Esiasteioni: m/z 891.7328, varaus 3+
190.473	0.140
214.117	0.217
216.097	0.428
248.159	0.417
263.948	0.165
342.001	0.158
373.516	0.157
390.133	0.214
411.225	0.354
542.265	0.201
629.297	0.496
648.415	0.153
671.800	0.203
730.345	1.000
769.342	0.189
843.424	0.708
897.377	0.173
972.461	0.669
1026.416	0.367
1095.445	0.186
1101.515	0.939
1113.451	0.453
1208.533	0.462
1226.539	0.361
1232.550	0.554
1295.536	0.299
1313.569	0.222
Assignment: STQGWAHEESLSQMEEITSMYTK, probability 99%
Elemental formula: C113H173N29O42S2 | Theoretical neutral mass: 2672.1734 Da | Error: +1.2 ppm | Matched intensity: 85% | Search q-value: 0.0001 | From protein: Nephrocystin 3-like N-terminal domain-containing protein (ASPBRDRAFT_211648, A0A1L9U3L0) | Protein positions: 1477-1499 | Organism: Aspergillus brasiliensis | Precursor neutral mass: 2672.177 Da
Peaks accounted for:
248.159 → y2
411.225 → y3
542.265 → y4
629.297 → y5
730.345 → y6
843.424 → y7
972.461 → y8
1101.515 → y9
1232.550 → y10
897.377 → b8
1026.416 → b9
1113.451 → b10
1226.539 → b11
1313.569 → b12
671.800 → y11-H2O++
1095.445 → b10-H2O
1208.533 → b11-H2O
216.097 → internal-SQ
390.133 → internal-MEE

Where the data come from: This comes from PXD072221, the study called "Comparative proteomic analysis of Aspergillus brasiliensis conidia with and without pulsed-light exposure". The sample was prepared from Aspergillus brasiliensis CBS 101740. Sample details: strain: CBS 101740; material: conidia; treatment: pulsed light; dose: 1.24 J/cm2. Proteolytic enzyme: trypsin. Instrument for these spectra: Q Exactive HF.